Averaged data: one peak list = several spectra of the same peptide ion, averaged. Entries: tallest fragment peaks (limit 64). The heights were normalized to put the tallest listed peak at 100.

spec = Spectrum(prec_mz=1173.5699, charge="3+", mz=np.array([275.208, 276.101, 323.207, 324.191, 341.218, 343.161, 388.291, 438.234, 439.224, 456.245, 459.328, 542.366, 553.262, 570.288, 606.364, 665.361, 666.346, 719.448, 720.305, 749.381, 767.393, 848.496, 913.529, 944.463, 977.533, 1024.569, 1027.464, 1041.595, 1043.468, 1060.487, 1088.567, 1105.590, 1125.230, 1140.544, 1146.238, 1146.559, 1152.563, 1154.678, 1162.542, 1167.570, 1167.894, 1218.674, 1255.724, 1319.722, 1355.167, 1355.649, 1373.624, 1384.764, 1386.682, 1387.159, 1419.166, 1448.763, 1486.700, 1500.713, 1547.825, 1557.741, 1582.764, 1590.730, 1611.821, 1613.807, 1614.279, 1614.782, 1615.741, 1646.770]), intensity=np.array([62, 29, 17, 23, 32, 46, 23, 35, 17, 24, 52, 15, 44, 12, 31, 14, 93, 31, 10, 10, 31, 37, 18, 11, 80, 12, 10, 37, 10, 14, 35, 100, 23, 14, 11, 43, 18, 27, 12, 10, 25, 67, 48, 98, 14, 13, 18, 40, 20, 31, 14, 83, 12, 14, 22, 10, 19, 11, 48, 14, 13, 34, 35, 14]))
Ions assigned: 275.208 is y2+ | 388.291 is y3+ | 459.328 is y4+ | 606.364 is y5+ | 719.448 is y6+ | 848.496 is y7+ | 977.533 is y8+ | 1105.590 is y9+ | 1218.674 is y10+ | 1319.722 is y11+ | 1448.763 is y12+ | 1611.821 is y13+ | 341.218 is b3+ | 456.245 is b4+ | 570.288 is b5+ | 1060.487 is b9+ | 542.366 is y5-CH4SO+ | 913.529 is y8-CH4SO+ | 1041.595 is y9-CH4SO+ | 1088.567 is y9-NH3+ | 1154.678 is y10-CH4SO+ | 1255.724 is y11-CH4SO+ | 1384.764 is y12-CH4SO+ | 1547.825 is y13-CH4SO+ | 323.207 is b3-H2O+ | 324.191 is b3-NH3+ | 438.234 is b4-H2O+ | 553.262 is b5-NH3+ | 665.361 is b6-H2O+ | 666.346 is b6-NH3+ | 767.393 is b7-NH3+ | 1043.468 is b9-NH3+ | 1373.624 is b12-NH3+ | 1486.700 is b13-NH3+ | 1615.741 is b14-NH3+ | 1027.464 is b17-NH3++ | 1167.570 is precursor-H2O+++ | 1167.894 is precursor-NH3+++ | 276.101 is int. M(ox)Q | 343.161 is int. LDN
Assignment: QVLDNLTM(ox)EKSDLEM(ox)QYETLQEELM(ox)ALKK
ID confidence: very high, 99%
Calculated monoisotopic mass: 3517.6878 Da
Bonds covered: 16 of 28
From protein: Keratin, type I cytoskeletal 9 (KRT9, P35527)
Position in protein: 262-290

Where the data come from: Source species: Homo sapiens. MS/MS fragmentation: HCD.